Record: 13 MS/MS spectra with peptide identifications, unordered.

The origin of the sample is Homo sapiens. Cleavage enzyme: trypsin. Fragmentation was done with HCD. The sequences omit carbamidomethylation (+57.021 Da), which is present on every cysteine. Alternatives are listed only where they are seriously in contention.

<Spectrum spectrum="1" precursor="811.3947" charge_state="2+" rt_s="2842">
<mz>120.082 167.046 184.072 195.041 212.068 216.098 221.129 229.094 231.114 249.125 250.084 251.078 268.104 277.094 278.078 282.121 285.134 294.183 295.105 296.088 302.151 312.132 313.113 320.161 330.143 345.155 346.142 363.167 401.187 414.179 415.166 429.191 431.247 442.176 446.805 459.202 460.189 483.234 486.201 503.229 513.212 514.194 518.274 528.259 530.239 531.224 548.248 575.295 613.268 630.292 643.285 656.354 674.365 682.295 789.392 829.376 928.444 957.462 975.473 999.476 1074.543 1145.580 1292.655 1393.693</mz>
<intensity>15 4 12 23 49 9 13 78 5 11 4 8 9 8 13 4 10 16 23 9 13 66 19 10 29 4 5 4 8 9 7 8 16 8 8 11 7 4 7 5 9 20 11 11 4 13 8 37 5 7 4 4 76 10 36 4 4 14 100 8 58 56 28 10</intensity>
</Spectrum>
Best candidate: NNTFAVWDVGSHFK
Probability correct: 99%
Close rivals: none close
Cleavages seen: 11 of 13
Taxon: Homo sapiens
Order not shown by the fragments: F13-K14
What each peak is: 294.183 y2 +FK; 431.247 y3 +H; 518.274 y4 +S; 575.295 y5 +G; 674.365 y6 +V; 789.392 y7 +D; 975.473 y8 +W; 1074.543 y9 +V; 1145.580 y10 +A; 1292.655 y11 +F; 1393.693 y12 +T; 229.094 b2 +NN; 330.143 b3 +T; 548.248 b5 +FA; 656.354 y6-H2O; 957.462 y8-H2O; 212.068 b2-NH3; 312.132 b3-H2O; 313.113 b3-NH3; 459.202 b4-H2O; 460.189 b4-NH3; 530.239 b5-H2O; 531.224 b5-NH3; 630.292 b6-NH3; 216.098 internal NT; 221.129 internal TF-CO; 231.114 internal TF-H2O; 249.125 internal TF; 282.121 internal GSH; 285.134 internal HF; 302.151 internal TFA-H2O; 320.161 internal TFA; 345.155 internal NTF-H2O; 363.167 internal NTF; 401.187 internal VWD; 429.191 internal GSHF; 120.082 Imm-F

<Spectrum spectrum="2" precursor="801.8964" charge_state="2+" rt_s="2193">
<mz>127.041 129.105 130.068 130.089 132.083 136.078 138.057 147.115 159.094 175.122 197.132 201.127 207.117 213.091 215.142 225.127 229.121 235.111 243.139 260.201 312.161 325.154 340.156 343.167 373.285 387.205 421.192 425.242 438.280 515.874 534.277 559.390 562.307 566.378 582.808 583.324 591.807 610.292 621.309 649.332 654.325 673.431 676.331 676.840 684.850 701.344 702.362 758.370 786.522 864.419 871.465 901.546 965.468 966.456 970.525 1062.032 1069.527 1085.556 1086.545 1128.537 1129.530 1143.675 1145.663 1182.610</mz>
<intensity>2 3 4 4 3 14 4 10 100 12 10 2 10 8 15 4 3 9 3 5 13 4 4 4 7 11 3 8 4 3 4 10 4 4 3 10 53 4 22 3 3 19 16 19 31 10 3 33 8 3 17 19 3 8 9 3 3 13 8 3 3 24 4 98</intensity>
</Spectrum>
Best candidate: AYWPDVIHSFPN(deam)R
Probability correct: 99%
Close rivals: none close
Cleavages seen: 9 of 12
Taxon: Homo sapiens
Order not shown by the fragments: A1-Y2, V6-I7, P11-N12
What each peak is: 175.122 y1 +R; 387.205 y3 +PN(deam); 534.277 y4 +F; 621.309 y5 +S; 758.370 y6 +H; 970.525 y8 +VI; 1085.556 y9 +D; 1182.610 y10 +P; 591.807 y10^2; 684.850 y11^2 +W; 235.111 b2 +AY; 421.192 b3 +W; 1069.527 b9; 582.808 y10-H2O^2; 676.331 y11-NH3^2; 207.117 a2; 213.091 internal PD; 312.161 internal PDV; 562.307 internal PDVIH; 136.078 Imm-Y; 159.094 Imm-W

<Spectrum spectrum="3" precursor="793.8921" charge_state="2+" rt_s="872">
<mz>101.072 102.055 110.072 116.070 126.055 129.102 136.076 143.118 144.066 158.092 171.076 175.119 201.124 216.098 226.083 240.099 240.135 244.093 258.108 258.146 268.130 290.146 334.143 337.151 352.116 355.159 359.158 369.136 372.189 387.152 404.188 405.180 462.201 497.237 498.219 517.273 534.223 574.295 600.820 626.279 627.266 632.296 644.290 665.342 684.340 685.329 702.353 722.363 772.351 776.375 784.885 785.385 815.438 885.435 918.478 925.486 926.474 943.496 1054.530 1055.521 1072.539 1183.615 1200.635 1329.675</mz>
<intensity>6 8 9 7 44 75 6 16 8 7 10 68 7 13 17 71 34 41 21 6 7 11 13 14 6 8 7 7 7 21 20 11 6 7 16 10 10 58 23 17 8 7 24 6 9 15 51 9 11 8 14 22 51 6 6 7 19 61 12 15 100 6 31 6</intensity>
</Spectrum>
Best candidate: (ac)-TNEKEQLQGLNDR
Probability correct: 99%
Close rivals: none close
Cleavages seen: 12 of 12
Taxon: Homo sapiens
Order not shown by the fragments: none
What each peak is: 175.119 y1 +R; 290.146 y2 +D; 404.188 y3 +N; 517.273 y4 +L; 574.295 y5 +G; 702.353 y6 +Q; 815.438 y7 +L; 943.496 y8 +Q; 1072.539 y9 +E; 1200.635 y10 +K; 600.820 y10^2; 1329.675 y11 +E; 665.342 y11^2; 722.363 y12^2 +N; 144.066 b1 +(ac)-T; 258.108 b2 +N; 387.152 b3 +E; 644.290 b5 +KE; 772.351 b6 +Q; 885.435 b7 +L; 158.092 y1-NH3; 684.340 y6-H2O; 685.329 y6-NH3; 925.486 y8-H2O; 926.474 y8-NH3; 1054.530 y9-H2O; 1055.521 y9-NH3; 240.099 b2-H2O; 369.136 b3-H2O; 497.237 b4-H2O; 498.219 b4-NH3; 626.279 b5-H2O; 627.266 b5-NH3; 116.070 a1; 359.158 a3; 784.885 precursor-H2O^2; 785.385 precursor-NH3^2; 216.098 internal NE-CO; 226.083 internal NE-H2O; 240.135 internal EK-H2O; 244.093 internal NE; 258.146 internal EK; 372.189 internal NEK; 101.072 Imm-Q; 102.055 Imm-E

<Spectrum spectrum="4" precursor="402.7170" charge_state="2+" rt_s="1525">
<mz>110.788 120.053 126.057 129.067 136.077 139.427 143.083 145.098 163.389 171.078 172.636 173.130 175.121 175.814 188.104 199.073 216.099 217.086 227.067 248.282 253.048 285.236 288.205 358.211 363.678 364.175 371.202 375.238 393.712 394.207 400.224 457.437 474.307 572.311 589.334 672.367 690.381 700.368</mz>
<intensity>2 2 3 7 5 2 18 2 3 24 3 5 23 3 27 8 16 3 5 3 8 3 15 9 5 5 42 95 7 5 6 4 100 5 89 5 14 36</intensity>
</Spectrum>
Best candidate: NTDVSIR
Probability correct: 99%
Close rivals: none close
Cleavages seen: 6 of 6
Taxon: Homo sapiens
Order not shown by the fragments: none
What each peak is: 175.121 y1 +R; 288.205 y2 +I; 375.238 y3 +S; 474.307 y4 +V; 589.334 y5 +D; 690.381 y6 +T; 216.099 b2 +NT; 358.211 y3-NH3; 572.311 y5-NH3; 672.367 y6-H2O; 199.073 b2-NH3; 188.104 a2; 393.712 precursor-H2O^2; 394.207 precursor-NH3^2; 217.086 internal TD

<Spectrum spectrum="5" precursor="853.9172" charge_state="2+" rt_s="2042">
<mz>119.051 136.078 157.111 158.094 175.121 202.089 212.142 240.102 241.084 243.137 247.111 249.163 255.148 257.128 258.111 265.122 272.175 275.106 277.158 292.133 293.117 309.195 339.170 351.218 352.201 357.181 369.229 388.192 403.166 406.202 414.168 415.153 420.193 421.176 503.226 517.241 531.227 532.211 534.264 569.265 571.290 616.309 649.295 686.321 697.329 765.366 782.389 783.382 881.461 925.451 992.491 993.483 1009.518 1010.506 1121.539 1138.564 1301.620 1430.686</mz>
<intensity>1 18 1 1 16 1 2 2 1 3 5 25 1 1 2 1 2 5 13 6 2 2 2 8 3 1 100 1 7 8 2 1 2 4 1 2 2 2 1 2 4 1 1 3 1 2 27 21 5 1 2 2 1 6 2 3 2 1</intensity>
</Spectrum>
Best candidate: YLEYQQVPNSDPPR at M+1
Probability correct: 90%
Close rivals: none close
Cleavages seen: 10 of 13
Order not shown by the fragments: Y1-L2, P8-N9, S10-D11
What each peak is: 175.121 y1 +R; 272.175 y2 +P; 369.229 y3 +P; 571.290 y5 +SD; 782.389 y7 +PN; 881.461 y8 +V; 1009.518 y9 +Q; 277.158 b2 +YL; 406.202 b3 +E; 569.265 b4 +Y; 697.329 b5 +Q; 157.111 y1-H2O; 158.094 y1-NH3; 255.148 y2-NH3; 351.218 y3-H2O; 352.201 y3-NH3; 765.366 y7-NH3; 992.491 y9-NH3; 388.192 b3-H2O; 249.163 a2; 243.137 internal LE; 257.128 internal QQ; 265.122 internal EY-CO; 275.106 internal EY-H2O; 292.133 internal YQ; 293.117 internal EY; 403.166 internal EYQ-H2O; 414.168 internal PNSD; 420.193 internal YQQ; 421.176 internal EYQ; 534.264 internal LEYQ; 136.078 Imm-Y

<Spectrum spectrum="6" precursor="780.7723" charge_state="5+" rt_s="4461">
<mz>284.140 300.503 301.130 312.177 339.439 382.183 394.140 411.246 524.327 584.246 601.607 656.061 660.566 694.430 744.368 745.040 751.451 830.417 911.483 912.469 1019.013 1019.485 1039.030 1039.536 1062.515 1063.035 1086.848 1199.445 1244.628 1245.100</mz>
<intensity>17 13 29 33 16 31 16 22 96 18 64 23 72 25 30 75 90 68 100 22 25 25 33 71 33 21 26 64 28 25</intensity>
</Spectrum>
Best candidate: IVGGWECEQHSQPWQAALYHFSTFQCGGILVHR at M+1
Probability correct: 85%
Close rivals: none close
Cleavages seen: 9 of 32
Taxon: Homo sapiens
Order not shown by the fragments: I1-Q12, P13-Q15, A16-F24, G28-I29, H32-R33
What each peak is: 312.177 y2 +HR; 411.246 y3 +V; 524.327 y4 +L; 694.430 y6 +GI; 751.451 y7 +G; 911.483 y8 +C; 1039.536 y9 +Q; 1039.030 y18^2; 1244.628 y21^2 +PWQ; 284.140 internal PW; 301.130 internal YH

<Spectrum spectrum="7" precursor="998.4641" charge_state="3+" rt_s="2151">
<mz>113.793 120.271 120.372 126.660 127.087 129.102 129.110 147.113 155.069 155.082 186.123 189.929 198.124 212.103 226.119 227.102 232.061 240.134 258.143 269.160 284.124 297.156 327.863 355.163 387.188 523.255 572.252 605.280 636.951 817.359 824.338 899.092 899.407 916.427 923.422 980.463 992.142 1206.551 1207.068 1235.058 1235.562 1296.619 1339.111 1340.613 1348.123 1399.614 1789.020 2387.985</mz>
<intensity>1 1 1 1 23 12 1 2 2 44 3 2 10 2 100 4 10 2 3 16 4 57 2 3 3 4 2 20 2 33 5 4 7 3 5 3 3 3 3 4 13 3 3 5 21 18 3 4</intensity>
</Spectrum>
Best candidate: (ac)-GGAAPEGPNEAEVTSGKPEQEVPDAEEEK
Probability correct: 90%
Close rivals: none close
Cleavages seen: 8 of 28
Taxon: Homo sapiens
Order not shown by the fragments: G1-A4, P5-E6, P8-K17, P18-E21, P23-D24, A25-E28
What each peak is: 147.113 y1 +K; 605.280 y5; 817.359 y7 +PD; 916.427 y8 +V; 1399.614 y12; 1206.551 y22^2; 1235.058 y23^2 +G; 1348.123 y25^2 +PE; 129.102 y1-H2O; 258.143 y2-H2O; 387.188 y3-H2O; 899.407 y8-NH3; 1339.111 y25-H2O^2; 240.134 internal AAP; 284.124 internal PEG; 297.156 internal GAAP; 355.163 internal PEQ

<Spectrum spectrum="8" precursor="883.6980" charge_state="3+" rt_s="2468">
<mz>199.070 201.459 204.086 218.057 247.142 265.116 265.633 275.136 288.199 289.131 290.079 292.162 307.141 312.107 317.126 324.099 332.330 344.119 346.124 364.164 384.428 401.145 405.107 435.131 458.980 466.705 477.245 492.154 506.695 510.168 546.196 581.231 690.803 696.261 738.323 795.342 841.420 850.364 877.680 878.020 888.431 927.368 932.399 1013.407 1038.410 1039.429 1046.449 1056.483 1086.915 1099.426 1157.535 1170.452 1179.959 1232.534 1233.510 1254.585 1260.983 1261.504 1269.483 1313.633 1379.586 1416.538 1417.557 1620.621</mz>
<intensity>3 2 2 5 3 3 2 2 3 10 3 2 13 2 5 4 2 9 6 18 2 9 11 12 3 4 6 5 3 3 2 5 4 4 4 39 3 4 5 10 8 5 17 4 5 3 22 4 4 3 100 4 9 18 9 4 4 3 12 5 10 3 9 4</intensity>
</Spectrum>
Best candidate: KYCEDVNECAFWNHGCTLGCK at M+1
Probability correct: 90%
Close rivals: none close
Cleavages seen: 14 of 20
Taxon: Homo sapiens
Order not shown by the fragments: K1-Y2, C3-E4, N7-E8, C9-A10, C16-T17, C20-K21
What each peak is: 307.141 y2 +CK; 364.164 y3 +G; 477.245 y4 +L; 738.323 y6 +CT; 932.399 y8 +HG; 466.705 y8^2; 1046.449 y9 +N; 1232.534 y10 +W; 1379.586 y11 +F; 292.162 b2 +KY; 581.231 b4 +CE; 696.261 b5 +D; 795.342 b6 +V; 1038.410 b8 +NE; 1269.483 b10 +CA; 1416.538 b11 +F; 927.368 b14^2 +WNH; 289.131 y2-H2O; 1170.452 y19-NH3^2; 275.136 b2-NH3; 877.680 precursor-NH3^3; 405.107 internal CED; 878.020 precursor-NH3^3 iso1

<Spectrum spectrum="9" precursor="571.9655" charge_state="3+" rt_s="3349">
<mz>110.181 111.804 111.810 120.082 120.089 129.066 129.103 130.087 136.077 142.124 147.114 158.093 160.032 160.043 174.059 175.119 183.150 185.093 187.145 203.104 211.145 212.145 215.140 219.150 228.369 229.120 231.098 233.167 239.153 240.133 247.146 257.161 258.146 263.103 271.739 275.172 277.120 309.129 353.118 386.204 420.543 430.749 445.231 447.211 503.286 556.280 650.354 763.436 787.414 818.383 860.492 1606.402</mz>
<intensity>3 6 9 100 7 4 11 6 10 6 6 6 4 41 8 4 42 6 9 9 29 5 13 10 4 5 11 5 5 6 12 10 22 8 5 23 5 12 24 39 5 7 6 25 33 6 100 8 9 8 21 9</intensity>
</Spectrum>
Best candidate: ITTEFFDPLFVEQK
Probability correct: 99%
Close rivals: none close
Cleavages seen: 8 of 13
Taxon: Homo sapiens
Order not shown by the fragments: I1-T2, T3-E4, F5-D7, V11-E12
What each peak is: 147.114 y1 +K; 275.172 y2 +Q; 503.286 y4 +VE; 650.354 y5 +F; 763.436 y6 +L; 860.492 y7 +P; 430.749 y7^2; 215.140 b2 +IT; 445.231 b4 +TE; 129.103 y1-H2O; 130.087 y1-NH3; 257.161 y2-H2O; 258.146 y2-NH3; 386.204 y3-H2O; 187.145 a2; 183.150 internal PL-CO; 185.093 internal TT-H2O; 203.104 internal TT; 211.145 internal PL; 219.150 internal FV-CO; 229.120 internal VE; 231.098 internal TE; 247.146 internal FV; 263.103 internal FD; 277.120 internal EF; 120.082 Imm-F

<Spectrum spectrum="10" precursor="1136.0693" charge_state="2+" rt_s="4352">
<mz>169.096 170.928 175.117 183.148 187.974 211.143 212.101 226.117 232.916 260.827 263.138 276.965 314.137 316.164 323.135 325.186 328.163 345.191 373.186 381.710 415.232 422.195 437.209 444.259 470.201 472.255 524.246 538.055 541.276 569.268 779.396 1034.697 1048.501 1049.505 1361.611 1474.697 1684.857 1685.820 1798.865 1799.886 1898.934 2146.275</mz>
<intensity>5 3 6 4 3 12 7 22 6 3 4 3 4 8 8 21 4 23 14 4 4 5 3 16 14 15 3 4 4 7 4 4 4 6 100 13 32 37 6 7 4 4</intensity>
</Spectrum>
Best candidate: GPAFVNPLIPESPEEEELFR at M+1
Probability correct: 90%
Close rivals: none close
Cleavages seen: 8 of 19
Taxon: Homo sapiens
Order not shown by the fragments: G1-A3, P7-L8, P10-S12, P13-F19
What each peak is: 175.117 y1 +R; 1048.501 y8; 1361.611 y11 +PES; 1474.697 y12 +I; 1684.857 y14 +PL; 1798.865 y15 +N; 226.117 b3 +GPA; 373.186 b4 +F; 472.255 b5 +V; 1049.505 y18-H2O^2; 569.268 b6-NH3; 779.396 b8-NH3; 345.191 a4; 444.259 a5; 169.096 internal PA; 183.148 internal PL-CO; 211.143 internal PL; 212.101 internal NP; 316.164 internal PAF; 325.186 internal NPL; 415.232 internal PAFV

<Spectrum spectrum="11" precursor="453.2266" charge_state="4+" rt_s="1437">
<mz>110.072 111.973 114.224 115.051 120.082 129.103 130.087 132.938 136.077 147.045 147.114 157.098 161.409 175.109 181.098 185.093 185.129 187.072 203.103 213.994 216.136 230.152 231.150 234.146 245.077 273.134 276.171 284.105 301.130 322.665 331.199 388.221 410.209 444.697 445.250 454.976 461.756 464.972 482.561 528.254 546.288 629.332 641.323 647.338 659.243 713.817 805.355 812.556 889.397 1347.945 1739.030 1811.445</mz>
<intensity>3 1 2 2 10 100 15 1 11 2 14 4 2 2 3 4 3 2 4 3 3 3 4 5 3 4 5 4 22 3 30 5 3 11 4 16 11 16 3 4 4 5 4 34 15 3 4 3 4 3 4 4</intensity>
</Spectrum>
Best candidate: TKYHGGEDFKTTNPSK
Probability correct: 99%
Close rivals: none close
Cleavages seen: 9 of 15
Taxon: Homo sapiens
Order not shown by the fragments: T1-K2, Y3-G6, E7-D8, T12-N13
What each peak is: 147.114 y1 +K; 234.146 y2 +S; 331.199 y3 +P; 546.288 y5 +TN; 647.338 y6 +T; 388.221 y7^2 +K; 461.756 y8^2 +F; 230.152 b2 +TK; 322.665 b6^2; 444.697 b8^2 +ED; 129.103 y1-H2O; 130.087 y1-NH3; 216.136 y2-H2O; 157.098 y3-H2O^2; 629.332 y6-H2O; 110.072 Imm-H; 120.082 Imm-F; 136.077 Imm-Y

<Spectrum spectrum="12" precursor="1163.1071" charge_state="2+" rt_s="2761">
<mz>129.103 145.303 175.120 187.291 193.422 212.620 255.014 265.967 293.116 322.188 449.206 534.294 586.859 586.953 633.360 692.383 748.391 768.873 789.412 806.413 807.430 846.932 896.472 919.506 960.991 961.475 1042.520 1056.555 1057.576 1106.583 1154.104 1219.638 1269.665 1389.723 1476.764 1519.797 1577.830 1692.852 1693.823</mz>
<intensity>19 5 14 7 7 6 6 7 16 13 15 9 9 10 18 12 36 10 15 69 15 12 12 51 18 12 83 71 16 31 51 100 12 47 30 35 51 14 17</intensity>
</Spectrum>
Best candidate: LKYEVDTSGIYHINQEIFR
Probability correct: 99%
Close rivals: none close
Cleavages seen: 14 of 18
Taxon: Homo sapiens
Order not shown by the fragments: L1-K2, G9-I10, Q15-I17
What each peak is: 175.120 y1 +R; 322.188 y2 +F; 692.383 y5 +QEI; 806.413 y6 +N; 919.506 y7 +I; 1056.555 y8 +H; 1219.638 y9 +Y; 1389.723 y11 +GI; 1476.764 y12 +S; 1577.830 y13 +T; 789.412 y13^2; 1692.852 y14 +D; 846.932 y14^2; 896.472 y15^2 +V; 960.991 y16^2 +E; 1042.520 y17^2 +Y; 534.294 b4; 633.360 b5 +V; 748.391 b6 +D; 1106.583 b10; 1269.665 b11 +Y; 1519.797 b13 +HI; 1154.104 precursor-H2O^2; 293.116 internal YE

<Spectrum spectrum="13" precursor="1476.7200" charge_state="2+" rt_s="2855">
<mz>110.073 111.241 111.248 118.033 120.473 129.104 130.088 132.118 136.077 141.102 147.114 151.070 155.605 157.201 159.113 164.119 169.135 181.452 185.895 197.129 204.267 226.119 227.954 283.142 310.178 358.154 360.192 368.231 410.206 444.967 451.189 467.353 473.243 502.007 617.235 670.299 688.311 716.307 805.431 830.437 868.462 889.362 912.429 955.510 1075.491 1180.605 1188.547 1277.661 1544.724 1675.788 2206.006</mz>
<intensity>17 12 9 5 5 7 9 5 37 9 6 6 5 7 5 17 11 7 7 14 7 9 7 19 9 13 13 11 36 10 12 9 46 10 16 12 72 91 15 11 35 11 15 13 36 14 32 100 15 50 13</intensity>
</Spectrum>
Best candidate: VSGDYGHPVYIVQEMPPQSPANIYYK
Probability correct: 90%
Close rivals: none close
Cleavages seen: 9 of 25
Order not shown by the fragments: V1-H7, P8-V9, I11-M15, P17-S19, P20-I23
What each peak is: 147.114 y1 +K; 310.178 y2 +Y; 473.243 y3 +Y; 868.462 y7; 1180.605 y10 +PQS; 1277.661 y11 +P; 716.307 b7; 912.429 b9 +PV; 1075.491 b10 +Y; 1675.788 b15; 129.104 y1-H2O; 130.088 y1-NH3; 226.119 b3-H2O; 159.113 a2; 688.311 a7; 169.135 internal PV-CO; 197.129 internal PV; 283.142 internal PAN; 358.154 internal YGH; 360.192 internal PVY; 410.206 internal PPQS; 110.073 Imm-H; 136.077 Imm-Y